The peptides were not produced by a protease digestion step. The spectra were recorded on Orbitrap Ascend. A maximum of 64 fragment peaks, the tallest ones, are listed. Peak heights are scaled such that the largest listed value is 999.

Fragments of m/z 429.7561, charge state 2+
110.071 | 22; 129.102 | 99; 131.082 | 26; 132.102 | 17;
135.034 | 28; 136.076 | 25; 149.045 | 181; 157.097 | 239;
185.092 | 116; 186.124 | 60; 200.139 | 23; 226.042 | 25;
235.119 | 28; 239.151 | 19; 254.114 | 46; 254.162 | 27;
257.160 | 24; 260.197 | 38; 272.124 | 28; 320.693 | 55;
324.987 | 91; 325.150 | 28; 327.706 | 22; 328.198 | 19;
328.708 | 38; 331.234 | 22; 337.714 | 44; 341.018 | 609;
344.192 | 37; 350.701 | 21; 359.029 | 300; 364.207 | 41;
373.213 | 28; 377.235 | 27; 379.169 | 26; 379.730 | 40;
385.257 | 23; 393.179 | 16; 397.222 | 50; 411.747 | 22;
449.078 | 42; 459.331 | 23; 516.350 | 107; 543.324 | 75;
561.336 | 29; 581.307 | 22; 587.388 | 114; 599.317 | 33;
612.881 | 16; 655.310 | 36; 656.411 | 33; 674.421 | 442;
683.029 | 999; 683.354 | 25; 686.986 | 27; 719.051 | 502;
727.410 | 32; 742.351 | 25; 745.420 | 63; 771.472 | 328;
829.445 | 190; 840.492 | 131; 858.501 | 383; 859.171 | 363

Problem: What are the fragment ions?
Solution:
y1	132.102
y2	260.197
y3	331.234
y4	459.331
y5	516.350
y6	587.388
y7	674.421
y7^2	337.714
y8	771.472
b2	185.092
b3	272.124
b7	599.317
b8	727.410
b8^2	364.207
y7-H2O	656.411
y7-H2O^2	328.708
y8-H2O^2	377.235
b3-H2O	254.114
b4-H2O	325.150
b7-H2O	581.307
a2	157.097
precursor	858.501
internal AGK	257.160
internal AGKA	328.198
internal SAGK	344.192
internal GKAK	385.257

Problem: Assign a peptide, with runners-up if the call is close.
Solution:
#1 SPSAGKAKI [0.99]

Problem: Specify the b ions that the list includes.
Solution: b2, b3, b7 and b8.